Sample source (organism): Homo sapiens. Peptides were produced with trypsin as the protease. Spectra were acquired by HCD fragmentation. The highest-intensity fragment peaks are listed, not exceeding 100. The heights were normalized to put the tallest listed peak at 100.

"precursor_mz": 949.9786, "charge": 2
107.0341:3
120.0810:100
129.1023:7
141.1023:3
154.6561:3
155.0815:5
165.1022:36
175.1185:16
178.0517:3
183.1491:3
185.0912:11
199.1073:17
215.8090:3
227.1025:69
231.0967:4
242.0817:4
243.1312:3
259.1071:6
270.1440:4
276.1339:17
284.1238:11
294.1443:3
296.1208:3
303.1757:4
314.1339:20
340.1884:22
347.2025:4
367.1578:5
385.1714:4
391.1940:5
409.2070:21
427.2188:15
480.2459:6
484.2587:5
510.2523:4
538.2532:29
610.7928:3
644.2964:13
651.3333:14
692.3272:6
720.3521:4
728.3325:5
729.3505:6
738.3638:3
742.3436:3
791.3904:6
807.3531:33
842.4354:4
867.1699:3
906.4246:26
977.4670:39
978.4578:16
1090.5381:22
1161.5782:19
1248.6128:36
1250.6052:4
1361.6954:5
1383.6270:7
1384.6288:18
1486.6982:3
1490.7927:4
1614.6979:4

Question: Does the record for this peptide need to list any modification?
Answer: Yes, the peptide carries cyclisation to pyroglutamate on the N-terminus and carbamidomethylation on C13.

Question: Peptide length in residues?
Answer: 17 residues in total.

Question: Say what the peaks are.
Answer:
- 175.1185: y(1)
- 347.2025: y(3)
- 484.2587: y(4)
- 644.2964: y(5)
- 807.3531: y(6)
- 906.4246: y(7)
- 977.4670: y(8)
- 1090.5381: y(9)
- 1161.5782: y(10)
- 1248.6128: y(11)
- 1361.6954: y(12)
- 409.2070: b(4)
- 538.2532: b(5)
- 651.3333: b(6)
- 738.3638: b(7)
- 294.1443: b(3)-H2O
- 391.1940: b(4)-H2O
- 720.3521: b(7)-H2O
- 791.3904: b(8)-H2O
- 510.2523: a(5)
- 296.1208: int. SPE-H2O
- 314.1339: int. SPE
- 340.1884: int. PEL
- 427.2188: int. ISPE

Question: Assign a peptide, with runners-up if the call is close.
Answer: [-17.0265]-QISPELSALAVYC[+57.0215]HATR
P(correct): 0.99
Not ruled out: none close

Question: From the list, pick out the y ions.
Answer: y1, y3, y4, y5, y6, y7, y8, y9, y10, y11 and y12.

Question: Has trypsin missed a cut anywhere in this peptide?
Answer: Zero missed sites.

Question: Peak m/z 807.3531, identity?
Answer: What appears at m/z 807.3531 is y(6), namely the last 6 residues (YCHATR), charge 1+.

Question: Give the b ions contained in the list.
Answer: b4, b5, b6 and b7.